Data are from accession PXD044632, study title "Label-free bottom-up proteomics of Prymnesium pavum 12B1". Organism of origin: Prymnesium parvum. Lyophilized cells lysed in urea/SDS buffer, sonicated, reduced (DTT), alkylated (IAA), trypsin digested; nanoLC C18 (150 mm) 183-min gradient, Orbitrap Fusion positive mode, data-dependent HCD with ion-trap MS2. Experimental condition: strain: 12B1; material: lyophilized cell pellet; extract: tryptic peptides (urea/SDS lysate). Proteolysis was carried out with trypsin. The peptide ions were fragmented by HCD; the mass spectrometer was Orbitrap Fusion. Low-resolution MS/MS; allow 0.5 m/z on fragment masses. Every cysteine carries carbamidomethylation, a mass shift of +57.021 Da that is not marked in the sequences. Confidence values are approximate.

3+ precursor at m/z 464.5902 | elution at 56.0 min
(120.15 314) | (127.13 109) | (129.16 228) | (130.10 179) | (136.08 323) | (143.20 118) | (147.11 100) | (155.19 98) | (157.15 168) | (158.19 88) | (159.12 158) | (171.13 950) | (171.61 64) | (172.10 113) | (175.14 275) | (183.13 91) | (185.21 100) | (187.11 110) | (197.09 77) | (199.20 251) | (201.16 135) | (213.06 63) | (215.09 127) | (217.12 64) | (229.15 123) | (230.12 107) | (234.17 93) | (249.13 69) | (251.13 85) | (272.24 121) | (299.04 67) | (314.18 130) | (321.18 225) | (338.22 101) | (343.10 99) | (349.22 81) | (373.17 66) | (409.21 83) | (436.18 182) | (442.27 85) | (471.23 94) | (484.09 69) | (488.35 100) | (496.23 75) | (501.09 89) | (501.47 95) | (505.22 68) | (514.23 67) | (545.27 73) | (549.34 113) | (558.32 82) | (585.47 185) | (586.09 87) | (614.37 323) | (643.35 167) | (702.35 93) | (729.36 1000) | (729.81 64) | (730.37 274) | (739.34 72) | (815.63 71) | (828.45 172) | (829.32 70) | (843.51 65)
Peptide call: KFTQLPQLSSSR (fairly high)
PTMs: none; Chemical formula: C61H102N18O19; Precursor error: -5.8 ppm; Share of listed intensity explained: 13%; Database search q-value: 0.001; Organism: Prymnesium parvum
Interpreted peaks:
120.15	Imm-F
157.15	y1-H2O
175.14	y1
436.18	y4
488.35	b4-NH3
505.22	b4
549.34	y5
843.51	b7